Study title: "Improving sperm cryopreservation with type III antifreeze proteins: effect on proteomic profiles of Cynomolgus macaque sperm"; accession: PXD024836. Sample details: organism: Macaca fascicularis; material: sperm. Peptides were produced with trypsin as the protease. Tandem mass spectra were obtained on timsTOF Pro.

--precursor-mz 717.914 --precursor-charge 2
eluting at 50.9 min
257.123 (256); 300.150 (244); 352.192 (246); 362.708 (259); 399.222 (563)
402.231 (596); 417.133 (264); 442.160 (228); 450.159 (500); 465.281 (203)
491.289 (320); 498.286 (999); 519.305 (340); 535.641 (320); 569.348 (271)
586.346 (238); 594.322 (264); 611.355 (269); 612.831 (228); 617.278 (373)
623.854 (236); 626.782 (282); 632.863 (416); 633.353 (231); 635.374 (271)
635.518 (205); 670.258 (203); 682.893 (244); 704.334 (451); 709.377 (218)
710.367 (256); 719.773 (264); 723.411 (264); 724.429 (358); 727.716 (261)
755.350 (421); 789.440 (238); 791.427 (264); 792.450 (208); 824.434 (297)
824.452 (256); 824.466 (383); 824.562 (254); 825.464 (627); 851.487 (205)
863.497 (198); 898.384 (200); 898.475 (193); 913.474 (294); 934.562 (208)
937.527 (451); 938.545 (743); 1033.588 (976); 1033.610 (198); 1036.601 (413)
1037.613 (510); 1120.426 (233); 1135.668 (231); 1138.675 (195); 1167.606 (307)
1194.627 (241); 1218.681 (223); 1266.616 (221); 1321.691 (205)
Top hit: AVEVVITHLAPGTK
Certainty: very strong
Could also be: n/a
Formula: C65H111N17O19 | Monoisotopic mass: 1433.8242 Da | Matched intensity: 30% | Cleavages seen: 8 of 13 | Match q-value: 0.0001 | Peptide ends: one end was not made by the enzyme | Order taken from the database: A1-V2, L9-A10, P11-K14
Matched peaks: 300.15 = b3, 352.19 = int ITH, 399.22 = b4, 402.23 = y4, 465.28 = int ITHL, 498.29 = b5, 586.35 = y6, 623.85 = y12-H2O 2+, 632.86 = y12 2+, 723.41 = y7, 824.47 = y8, 937.53 = y9, 1033.61 = b10, 1036.60 = y10, 1037.61 = y10 M+1, 1135.67 = y11